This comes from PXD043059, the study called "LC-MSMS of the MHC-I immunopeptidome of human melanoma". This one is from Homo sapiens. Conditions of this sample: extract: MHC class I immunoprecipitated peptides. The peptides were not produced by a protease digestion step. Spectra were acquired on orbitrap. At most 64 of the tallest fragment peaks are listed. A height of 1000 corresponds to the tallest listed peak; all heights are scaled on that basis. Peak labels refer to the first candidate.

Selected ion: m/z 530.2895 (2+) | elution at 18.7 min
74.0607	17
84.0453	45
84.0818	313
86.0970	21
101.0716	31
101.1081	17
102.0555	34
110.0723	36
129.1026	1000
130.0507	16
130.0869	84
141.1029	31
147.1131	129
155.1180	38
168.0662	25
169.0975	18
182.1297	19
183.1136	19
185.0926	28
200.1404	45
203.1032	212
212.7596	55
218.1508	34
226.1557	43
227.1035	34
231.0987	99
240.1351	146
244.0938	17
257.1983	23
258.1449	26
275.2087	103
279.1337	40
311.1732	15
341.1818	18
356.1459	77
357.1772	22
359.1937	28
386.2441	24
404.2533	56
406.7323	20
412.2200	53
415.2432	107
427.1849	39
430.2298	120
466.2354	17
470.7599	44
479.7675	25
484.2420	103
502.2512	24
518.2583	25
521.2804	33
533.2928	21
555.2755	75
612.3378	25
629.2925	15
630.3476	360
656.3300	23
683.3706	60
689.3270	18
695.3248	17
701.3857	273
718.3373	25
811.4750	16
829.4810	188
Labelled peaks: 147.1131 y1 | 275.2087 y2 | 404.2533 y3 | 533.2928 y4 | 630.3476 y5 | 701.3857 y6 | 829.4810 y7 | 415.2432 y7 2+ | 479.7675 y8 2+ | 231.0987 b2 | 359.1937 b3 | 430.2298 b4 | 656.3300 b6 | 129.1026 y1-H2O | 130.0869 y1-NH3 | 257.1983 y2-H2O | 386.2441 y3-H2O | 258.1449 y4-H2O 2+ | 612.3378 y5-H2O | 683.3706 y6-H2O | 811.4750 y7-H2O | 406.7323 y7-NH3 2+ | 470.7599 y8-H2O 2+ | 341.1818 b3-H2O | 412.2200 b4-H2O | 74.0607 a1 | 203.1032 a2 | 521.2804 precursor-H2O 2+ | 141.1029 AP-CO internal | 169.0975 AP internal | 200.1404 KA internal | 227.1035 PE internal | 356.1459 PEE internal | 427.1849 APEE internal | 484.2420 PEEK internal | 84.0453 imm(E-H2O) | 84.0818 imm(K-NH3) | 101.1081 imm(K) | 102.0555 imm(E)
Match: TEKAPEEKK (confidence 0.99)
Modifications: none
Monoisotopic mass: 1058.5608 Da
Intensity explained: 83%
Backbone bonds with an ion: 8 of 8
Taxon: Homo sapiens
Precursor neutral mass: 1058.564 Da
Order taken from the database: none